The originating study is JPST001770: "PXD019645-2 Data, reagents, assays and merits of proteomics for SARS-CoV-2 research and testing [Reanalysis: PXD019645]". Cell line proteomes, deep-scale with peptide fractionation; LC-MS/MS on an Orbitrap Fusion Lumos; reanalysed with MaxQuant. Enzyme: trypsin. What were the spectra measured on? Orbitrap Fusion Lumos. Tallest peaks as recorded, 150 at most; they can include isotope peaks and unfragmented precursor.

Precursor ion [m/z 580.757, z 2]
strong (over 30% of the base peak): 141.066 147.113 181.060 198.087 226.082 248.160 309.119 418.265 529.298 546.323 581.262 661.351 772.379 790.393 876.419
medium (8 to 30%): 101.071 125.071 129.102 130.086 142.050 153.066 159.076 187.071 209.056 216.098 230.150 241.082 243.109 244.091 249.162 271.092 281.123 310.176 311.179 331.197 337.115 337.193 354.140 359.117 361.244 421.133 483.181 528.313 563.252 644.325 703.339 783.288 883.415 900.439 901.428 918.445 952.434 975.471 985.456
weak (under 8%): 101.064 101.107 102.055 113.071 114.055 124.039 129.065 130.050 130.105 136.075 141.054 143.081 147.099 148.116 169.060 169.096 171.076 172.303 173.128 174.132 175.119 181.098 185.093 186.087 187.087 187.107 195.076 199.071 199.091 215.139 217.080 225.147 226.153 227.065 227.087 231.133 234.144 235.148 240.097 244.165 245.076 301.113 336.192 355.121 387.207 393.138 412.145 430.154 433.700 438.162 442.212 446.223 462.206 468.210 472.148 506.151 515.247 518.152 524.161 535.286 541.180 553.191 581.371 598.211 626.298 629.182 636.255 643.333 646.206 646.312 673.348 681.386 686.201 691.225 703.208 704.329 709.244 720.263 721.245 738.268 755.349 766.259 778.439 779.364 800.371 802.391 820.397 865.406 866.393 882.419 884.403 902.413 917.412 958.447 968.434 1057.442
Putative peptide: NEDVGAEDPSK
How sure: 0.90
Elemental formula: C46H73N13O22
Share of listed intensity explained: 12%
Peak identities: 147.113 -> y1 | 234.144 -> y2 | 331.197 -> y3 | 446.223 -> y4 | 802.391 -> y8 | 917.412 -> y9 | 244.091 -> b2 | 359.117 -> b3 | 129.102 -> y1-H2O | 130.086 -> y1-NH3 | 226.082 -> b2-H2O | 227.065 -> b2-NH3 | 216.098 -> a2 | 101.107 -> imm K | 102.055 -> imm E | 130.105 -> y1-H2O isotope | 148.116 -> y1 isotope | 227.087 -> b2-H2O isotope | 235.148 -> y2 isotope